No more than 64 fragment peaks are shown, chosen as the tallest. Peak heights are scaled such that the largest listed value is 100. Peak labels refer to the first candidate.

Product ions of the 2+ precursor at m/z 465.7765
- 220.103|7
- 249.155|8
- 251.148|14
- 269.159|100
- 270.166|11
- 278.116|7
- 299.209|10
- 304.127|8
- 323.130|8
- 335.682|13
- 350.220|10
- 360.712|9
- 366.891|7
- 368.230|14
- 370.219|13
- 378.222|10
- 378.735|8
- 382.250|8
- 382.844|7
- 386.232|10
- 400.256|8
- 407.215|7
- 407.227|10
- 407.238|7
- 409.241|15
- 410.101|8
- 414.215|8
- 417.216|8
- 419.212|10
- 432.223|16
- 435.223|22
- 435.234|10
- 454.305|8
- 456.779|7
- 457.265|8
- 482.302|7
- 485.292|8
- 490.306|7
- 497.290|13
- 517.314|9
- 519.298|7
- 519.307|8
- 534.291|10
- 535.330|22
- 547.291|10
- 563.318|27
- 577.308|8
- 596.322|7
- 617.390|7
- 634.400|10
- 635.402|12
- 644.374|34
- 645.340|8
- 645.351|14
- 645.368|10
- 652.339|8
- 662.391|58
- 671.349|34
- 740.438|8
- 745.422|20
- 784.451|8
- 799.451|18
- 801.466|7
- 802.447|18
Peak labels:
269.159 → y2
368.230 → y3
644.374 → y5
745.422 → y6
802.447 → y7
563.318 → b5
662.391 → b6
799.451 → b7
350.220 → y3-H2O
432.223 → b4-H2O
645.368 → b6-NH3
457.265 → parent-NH3(2+)
435.223 → GTYL internal
Putative peptide: KGTYLVHL [99%]
Modified residues: none; Calculated mass: 929.5335 Da; Precursor error: +5.4 ppm; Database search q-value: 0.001; Organism: Mus musculus; Precursor neutral mass: 929.538 Da; Residues whose order the peaks leave open: Y4-L5

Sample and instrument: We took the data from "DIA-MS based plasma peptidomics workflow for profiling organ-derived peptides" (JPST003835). The sample derives from Mus musculus. Sample conditions: material: plasma; extract: endogenous peptide extract. Was there a digestion step? No, the peptides were measured without protease treatment. Acquired on timsTOF HT.